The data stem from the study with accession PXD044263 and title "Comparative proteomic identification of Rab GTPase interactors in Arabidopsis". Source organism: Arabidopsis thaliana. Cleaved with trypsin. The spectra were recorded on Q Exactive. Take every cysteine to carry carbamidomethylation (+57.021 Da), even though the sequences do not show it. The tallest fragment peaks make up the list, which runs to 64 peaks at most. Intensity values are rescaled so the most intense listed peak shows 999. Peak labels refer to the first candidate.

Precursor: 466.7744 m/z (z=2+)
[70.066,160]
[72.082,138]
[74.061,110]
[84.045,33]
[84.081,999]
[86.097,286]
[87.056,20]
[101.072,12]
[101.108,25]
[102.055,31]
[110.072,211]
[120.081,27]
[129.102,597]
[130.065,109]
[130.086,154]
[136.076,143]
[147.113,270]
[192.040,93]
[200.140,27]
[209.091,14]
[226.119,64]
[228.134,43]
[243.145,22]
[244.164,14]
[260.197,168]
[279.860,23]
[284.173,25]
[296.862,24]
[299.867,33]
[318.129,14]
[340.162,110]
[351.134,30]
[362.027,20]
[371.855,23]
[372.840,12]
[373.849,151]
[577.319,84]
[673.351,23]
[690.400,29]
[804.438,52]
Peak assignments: 147.113 y1 +K; 260.197 y2 +L; 577.319 y5 +TTD; 690.400 y6 +I; 804.438 y7 +N; 243.145 b2 +KN; 673.351 b6; 129.102 y1-H2O; 130.086 y1-NH3; 226.119 b2-NH3; 101.108 a1; 318.129 int. TTD; 74.061 imm(T); 84.081 imm(K-NH3); 86.097 imm(L/I); 87.056 imm(N)
Likeliest peptide: KNITTDLK - 99%
Formula: C40H73N11O14 | Calculated monoisotopic mass: 931.5338 Da | Error: +0.4 ppm | Explained intensity: 66% | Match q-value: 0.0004 | Precursor neutral mass: 931.534 Da | Residues whose order the peaks leave open: T4-D6